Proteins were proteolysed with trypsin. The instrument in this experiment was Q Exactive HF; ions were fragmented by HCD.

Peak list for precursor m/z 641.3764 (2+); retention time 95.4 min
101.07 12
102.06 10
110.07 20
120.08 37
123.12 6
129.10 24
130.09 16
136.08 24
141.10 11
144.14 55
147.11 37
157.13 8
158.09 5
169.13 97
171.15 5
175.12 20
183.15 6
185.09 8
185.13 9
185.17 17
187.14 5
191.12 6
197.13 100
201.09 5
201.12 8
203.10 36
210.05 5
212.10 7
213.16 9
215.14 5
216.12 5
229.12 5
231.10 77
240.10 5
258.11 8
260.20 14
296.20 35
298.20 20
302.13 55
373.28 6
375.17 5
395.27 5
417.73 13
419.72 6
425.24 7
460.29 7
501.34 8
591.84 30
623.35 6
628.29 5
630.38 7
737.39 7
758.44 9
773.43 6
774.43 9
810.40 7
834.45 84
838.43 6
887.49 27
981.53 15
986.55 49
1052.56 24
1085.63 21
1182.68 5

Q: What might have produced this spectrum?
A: VPVVEQEQLLK
Match probability: 0.99

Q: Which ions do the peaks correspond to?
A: 101.07 is imm(Q); 102.06 is imm(E); 129.10 is y1-H2O+; 130.09 is y1-NH3+; 147.11 is y1+; 169.13 is a2+; 197.13 is b2+; 260.20 is y2+; 296.20 is b3+; 373.28 is y3+; 395.27 is b4+; 425.24 is PVVE internal; 501.34 is y4+; 591.84 is y10++; 630.38 is y5+; 758.44 is y6+; 887.49 is y7+; 986.55 is y8+; 1085.63 is y9+; 1182.68 is y10+
Probable co-eluting peptide: TEAFPNYALTR (2+), giving 175.12 is y1+; 231.10 is b2+; 302.13 is b3+; 460.29 is y4+; 623.35 is y5+; 737.39 is y6+; 834.45 is y7+; 1052.56 is y9+